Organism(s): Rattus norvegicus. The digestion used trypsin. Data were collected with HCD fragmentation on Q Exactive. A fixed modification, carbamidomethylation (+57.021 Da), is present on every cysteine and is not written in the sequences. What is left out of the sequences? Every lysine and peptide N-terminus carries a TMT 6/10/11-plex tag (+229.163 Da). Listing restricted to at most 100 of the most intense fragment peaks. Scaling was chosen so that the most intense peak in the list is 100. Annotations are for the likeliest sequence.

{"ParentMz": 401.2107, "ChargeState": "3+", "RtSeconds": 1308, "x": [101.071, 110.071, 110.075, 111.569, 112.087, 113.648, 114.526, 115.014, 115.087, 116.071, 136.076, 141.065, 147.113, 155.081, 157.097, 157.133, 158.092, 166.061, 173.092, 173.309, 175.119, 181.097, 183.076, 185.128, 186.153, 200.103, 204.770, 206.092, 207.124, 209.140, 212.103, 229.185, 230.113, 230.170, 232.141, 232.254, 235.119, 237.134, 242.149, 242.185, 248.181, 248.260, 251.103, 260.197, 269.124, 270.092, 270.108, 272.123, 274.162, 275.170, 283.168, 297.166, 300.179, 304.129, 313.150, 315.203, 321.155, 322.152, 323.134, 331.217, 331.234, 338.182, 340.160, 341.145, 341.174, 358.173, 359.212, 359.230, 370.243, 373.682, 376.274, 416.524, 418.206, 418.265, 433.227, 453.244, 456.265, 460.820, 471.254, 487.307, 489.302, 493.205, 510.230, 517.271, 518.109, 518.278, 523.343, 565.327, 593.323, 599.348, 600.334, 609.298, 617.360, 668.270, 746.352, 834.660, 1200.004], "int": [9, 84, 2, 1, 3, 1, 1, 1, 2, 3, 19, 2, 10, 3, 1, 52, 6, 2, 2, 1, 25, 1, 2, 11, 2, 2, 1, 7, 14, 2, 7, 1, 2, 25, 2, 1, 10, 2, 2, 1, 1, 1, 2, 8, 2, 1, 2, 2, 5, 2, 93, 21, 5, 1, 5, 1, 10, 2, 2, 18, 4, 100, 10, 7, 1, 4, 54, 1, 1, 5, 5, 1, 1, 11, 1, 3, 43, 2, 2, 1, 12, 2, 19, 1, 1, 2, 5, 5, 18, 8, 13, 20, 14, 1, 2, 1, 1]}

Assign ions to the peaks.
175.119 (y1); 338.182 (y2); 510.230 (y4); 609.298 (y5); 746.352 (y6); 373.682 (y6²⁺); 359.212 (b1); 456.265 (b2); 593.323 (b3); 297.166 (b3²⁺); 158.092 (y1-NH3); 321.155 (y2-NH3); 493.205 (y4-NH3); 331.217 (a1); 565.327 (a3); 157.097 (internal VG); 207.124 (internal PH-CO); 209.140 (internal HV-CO); 235.119 (internal PH); 237.134 (internal HV); 272.123 (internal VGD); 110.071 (imm. H); 112.087 (imm. R-NH3); 136.076 (imm. Y); 230.170 (tag ion)

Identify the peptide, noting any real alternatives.
Q(deam)PHVGDYR
How sure: confident

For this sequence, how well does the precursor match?
Referenced to the computed m/z of 401.2103, the error is +1.0 ppm.

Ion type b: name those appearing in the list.
b1, b2 and b3.

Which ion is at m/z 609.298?
m/z 609.298 is y5: the last 5 residues (VGDYR), charge 1+.